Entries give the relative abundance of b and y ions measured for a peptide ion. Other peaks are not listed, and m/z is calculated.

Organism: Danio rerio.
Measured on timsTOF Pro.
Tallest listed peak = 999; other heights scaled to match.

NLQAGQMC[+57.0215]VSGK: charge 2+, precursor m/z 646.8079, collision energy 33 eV
228.134 369 b2
291.166 369 y3
356.193 169 b3
390.235 538 y4
550.265 230 y5
681.306 138 y6
743.350 999 b7
809.364 599 y7
866.386 676 y8
903.381 154 b8
937.423 307 y9
1065.482 507 y10
1146.503 323 b11

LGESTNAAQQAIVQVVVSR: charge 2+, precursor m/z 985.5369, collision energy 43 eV
262.151 446 y2
300.155 77 b3
361.219 430 y3
387.187 133 b4
460.288 999 y4
488.235 220 b5
559.356 169 y5
602.278 271 b6
673.315 210 b7
687.415 138 y6
744.352 159 b8
786.483 205 y7
872.411 200 b9
899.567 118 y8
970.604 205 y9
1000.469 46 b10
1071.506 159 b11
1098.663 51 y10
1184.591 102 b12
1226.722 46 y11
1283.659 159 b13
1297.759 46 y12
1368.796 102 y13

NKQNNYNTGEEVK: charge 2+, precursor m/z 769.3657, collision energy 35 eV
243.145 659 b2
246.181 559 y2
371.204 599 b3
375.224 200 y3
561.288 999 y5
599.290 859 b5
662.336 679 y6
762.353 879 b6
776.378 979 y7
876.396 699 b7
939.442 619 y8
1053.485 420 y9
1167.528 180 y10

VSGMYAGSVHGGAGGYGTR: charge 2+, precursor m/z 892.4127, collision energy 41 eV
244.129 125 b3
333.188 402 y3
375.170 736 b4
496.251 680 y4
538.233 305 b5
553.273 361 y5
609.270 361 b6
610.294 624 y6
666.292 305 b7
681.331 305 y7
738.353 666 y8
753.324 264 b8
795.374 999 y9
852.392 500 b9
932.433 805 y10
989.451 333 b10
1031.502 486 y11
1118.534 444 y12
1174.531 472 b13
1175.555 389 y13
1246.592 541 y14
1409.656 264 y15